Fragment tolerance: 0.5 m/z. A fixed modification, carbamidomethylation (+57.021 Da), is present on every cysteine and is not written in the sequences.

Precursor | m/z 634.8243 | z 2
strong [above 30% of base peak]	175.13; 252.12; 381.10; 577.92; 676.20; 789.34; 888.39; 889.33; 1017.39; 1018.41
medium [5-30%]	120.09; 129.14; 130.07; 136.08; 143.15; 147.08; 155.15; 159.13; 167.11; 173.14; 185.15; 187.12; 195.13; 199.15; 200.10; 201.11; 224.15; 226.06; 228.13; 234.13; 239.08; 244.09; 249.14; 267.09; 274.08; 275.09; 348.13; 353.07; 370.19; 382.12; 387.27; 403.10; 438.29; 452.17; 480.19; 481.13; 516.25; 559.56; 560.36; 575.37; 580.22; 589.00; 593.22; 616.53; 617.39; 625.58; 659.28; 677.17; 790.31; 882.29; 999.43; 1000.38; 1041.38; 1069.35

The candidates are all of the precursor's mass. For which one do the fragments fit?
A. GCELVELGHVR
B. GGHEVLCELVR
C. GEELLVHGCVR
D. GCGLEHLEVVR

Answer: B
Matches among the b and y ions: 3 for A, 14 for B, 3 for C and 3 for D.

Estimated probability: 0.99
Marked peaks:
175.13	y1
224.15	a3
234.13	b3-H2O
252.12	b3
274.08	y2
353.07	a4
370.19	y3-NH3
381.10	b4
382.12	b4 iso1
387.27	y3
452.17	a5
480.19	b5
481.13	b5 iso1
516.25	y4
575.37	b6-H2O
577.92	y9++
593.22	b6
625.58	prec-H2O++
659.28	y5-NH3
676.20	y5
677.17	y5 iso1
789.34	y6
790.31	y6 iso1
882.29	b8
888.39	y7
889.33	y7 iso1
999.43	y8-H2O
1017.39	y8
1018.41	y8 iso1